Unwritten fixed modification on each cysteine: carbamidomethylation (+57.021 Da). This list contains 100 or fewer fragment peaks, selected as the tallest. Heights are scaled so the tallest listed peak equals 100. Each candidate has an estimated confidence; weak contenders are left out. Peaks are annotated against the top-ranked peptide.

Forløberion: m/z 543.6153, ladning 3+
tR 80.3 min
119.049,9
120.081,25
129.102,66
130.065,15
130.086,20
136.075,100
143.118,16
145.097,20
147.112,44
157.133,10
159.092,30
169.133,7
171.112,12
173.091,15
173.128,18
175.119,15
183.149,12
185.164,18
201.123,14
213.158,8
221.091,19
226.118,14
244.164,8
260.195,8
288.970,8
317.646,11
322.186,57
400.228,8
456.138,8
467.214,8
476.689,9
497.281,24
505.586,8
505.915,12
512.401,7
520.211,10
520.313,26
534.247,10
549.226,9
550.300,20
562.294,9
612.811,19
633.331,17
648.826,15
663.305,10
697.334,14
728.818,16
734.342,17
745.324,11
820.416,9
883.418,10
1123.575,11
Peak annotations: 147.112 (y1 +K), 260.195 (y2 +I), 520.313 (y4 +PY), 1123.575 (y9), 562.294 (y9^2), 612.811 (y10^2 +T), 221.091 (b2 +YG), 129.102 (y1-18), 130.086 (y1-17), 136.075 (immonium Y), 159.092 (immonium W)
ID: YGIATSSDWKPYIK
Reliability: 0.90
Other candidates: -
Elemental formula: C77H113N17O22 | Monoisotopic mass: 1627.8246 Da | Backbone bonds with an ion: 6 of 13 | Organism: Bacillus atrophaeus | Residues whose order the peaks leave open: Y1-G2, I3-A4, S6-K10, P11-Y12

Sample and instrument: Organism of origin: Bacillus atrophaeus ATCC 9372. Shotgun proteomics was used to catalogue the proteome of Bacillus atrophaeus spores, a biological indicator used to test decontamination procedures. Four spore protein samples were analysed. Sample details: strain: ATCC 9372; material: spores; extract: SDS-PAGE single band, trypsin digest. Proteins were digested with trypsin. Run on Q Exactive HF.